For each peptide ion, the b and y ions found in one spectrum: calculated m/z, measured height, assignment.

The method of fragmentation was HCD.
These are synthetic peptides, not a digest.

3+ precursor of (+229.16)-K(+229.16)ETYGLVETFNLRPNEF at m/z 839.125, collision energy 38
166.086 50 y1+
294.218 30 b1++
358.739 250 b2++
409.172 20 y3+
409.263 270 b3++
490.794 240 b4++
506.225 170 y4+
519.305 999 b5++
575.847 769 b6++
587.428 80 b1+
625.381 400 b7++
662.326 70 y5+
689.903 320 b8++
716.471 60 b2+
740.427 150 b9++
775.410 110 y6+
813.961 30 b10++
817.518 50 b3+
870.982 60 b11++
889.453 150 y7+
927.524 30 b12++
980.582 40 b4+
1005.575 20 b13++
1036.521 140 y8+
1037.603 160 b5+
1137.569 210 y9+
1150.687 70 b6+
1266.611 240 y10+
1365.680 120 y11+
1378.798 20 b8+
1478.764 30 y12+
1535.785 60 y13+
1698.849 10 y14+

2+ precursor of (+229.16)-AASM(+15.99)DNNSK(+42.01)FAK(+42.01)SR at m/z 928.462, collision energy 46
175.119 539 y1+
262.151 170 y2+
301.207 999 b1+
372.244 549 b2+
432.257 90 y3+
459.276 300 b3+
503.294 160 y4+
650.362 110 y5+
721.339 20 b5+
820.468 90 y6+
835.382 10 b6+
907.500 60 y7+
1021.543 30 y8+
1135.585 180 y9+
1250.612 40 y10+

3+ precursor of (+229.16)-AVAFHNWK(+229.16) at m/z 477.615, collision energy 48
301.207 609 b1+
376.276 350 y1+
400.276 909 b2+
471.313 999 b3+
562.355 120 y2+
618.381 200 b4+
676.398 60 y3+

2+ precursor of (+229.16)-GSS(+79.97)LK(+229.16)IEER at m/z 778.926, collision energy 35
175.119 889 y1+
287.192 130 b1+
304.162 999 y2+
374.224 110 b2+
433.204 190 y3+
506.286 80 b5++
508.819 120 y6++
546.288 290 y4+
691.870 60 b8++
903.546 150 y5+
1011.564 90 b5+
1016.630 310 y6+
1253.691 90 b7+
1382.733 80 b8+

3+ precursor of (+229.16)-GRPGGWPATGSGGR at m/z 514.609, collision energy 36
175.119 450 y1+
222.150 130 b2++
232.140 20 y2+
289.162 50 y3+
299.187 20 b4++
327.698 130 b5++
351.680 300 y8++
376.194 40 y4+
420.738 220 b6++
433.215 230 y5+
443.293 50 b2+
469.264 150 b7++
504.782 230 b8++
534.263 519 y6+
550.268 40 y12++
555.306 140 b9++
583.817 230 b10++
605.300 410 y7+
627.333 220 b11++
654.388 60 b5+
655.844 200 b12++
684.354 340 b13++
702.353 999 y8+
840.468 90 b6+
888.432 60 y9+
945.454 20 y10+
1002.475 30 y11+
1008.558 40 b8+
1099.528 190 y12+

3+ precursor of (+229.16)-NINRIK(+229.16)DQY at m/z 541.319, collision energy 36
182.081 545 y1+
344.213 818 b1+
364.224 454 b4++
457.297 999 b2+
526.309 272 y6++
571.340 545 b3+
583.330 91 y7++
639.872 363 y8++
656.909 363 b7++
727.441 91 b4+
782.425 636 y4+
840.525 182 b5+
895.509 454 y5+

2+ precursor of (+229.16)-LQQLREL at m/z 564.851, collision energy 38
132.102 250 y1+
343.254 629 b1+
417.246 130 y3+
434.782 749 b5++
471.313 619 b2+
499.303 340 b6++
530.330 180 y4+
599.371 999 b3+
658.388 150 y5+
712.456 420 b4+
786.447 549 y6+